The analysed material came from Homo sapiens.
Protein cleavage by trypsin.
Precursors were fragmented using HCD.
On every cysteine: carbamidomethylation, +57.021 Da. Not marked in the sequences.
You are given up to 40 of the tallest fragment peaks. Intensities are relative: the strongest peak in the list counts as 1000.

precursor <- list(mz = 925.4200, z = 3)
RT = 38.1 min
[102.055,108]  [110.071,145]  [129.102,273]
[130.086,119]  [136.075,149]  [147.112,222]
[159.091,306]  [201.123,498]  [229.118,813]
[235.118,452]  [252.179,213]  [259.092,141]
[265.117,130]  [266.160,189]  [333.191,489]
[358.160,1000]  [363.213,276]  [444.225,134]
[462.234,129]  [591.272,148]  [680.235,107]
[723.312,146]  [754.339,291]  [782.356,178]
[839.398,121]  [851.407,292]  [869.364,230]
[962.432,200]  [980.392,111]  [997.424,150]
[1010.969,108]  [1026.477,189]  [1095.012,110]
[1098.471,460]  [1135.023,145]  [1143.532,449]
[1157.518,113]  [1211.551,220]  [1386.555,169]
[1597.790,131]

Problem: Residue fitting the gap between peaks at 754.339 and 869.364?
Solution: It works out to 115.025, which fits aspartate (D) (residue mass 115.027).

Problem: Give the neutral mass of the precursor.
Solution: 2773.238 Da, where the mass equals 3 times (m/z − 1.00728).

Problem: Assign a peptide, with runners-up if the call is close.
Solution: VEEMPHKPQKDEDLTQDYEEWK
Estimated confidence: 99%

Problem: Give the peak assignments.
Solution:
y1+ 147.112
y2+ 333.191
y3+ 462.234
y4+ 591.272
y5+ 754.339
y6+ 869.364
y7+ 997.424
y8+ 1098.471
y9+ 1211.551
y15++ 962.432
y16++ 1026.477
y17++ 1095.012
y18++ 1143.532
b2+ 229.118
b3+ 358.160
b6+ 723.312
b7+ 851.407
b13++ 782.356
b17++ 1010.969
y1-H2O+ 129.102
y1-NH3+ 130.086
y3-H2O+ 444.225
y7-NH3+ 980.392
y18-NH3++ 1135.023
a2+ 201.123
int. PH 235.118
int. EE 259.092
int. HK 266.160
int. PHK 363.213
immonium E 102.055
immonium H 110.071
immonium Y 136.075
immonium W 159.091

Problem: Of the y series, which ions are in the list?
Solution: y1, y2, y3, y4, y5, y6, y7, y8, y9, y15, y16, y17 and y18.

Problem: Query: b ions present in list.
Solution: b2, b3, b6, b7, b13 and b17.

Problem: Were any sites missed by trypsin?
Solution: No cut occurred after K10, so the count is 1.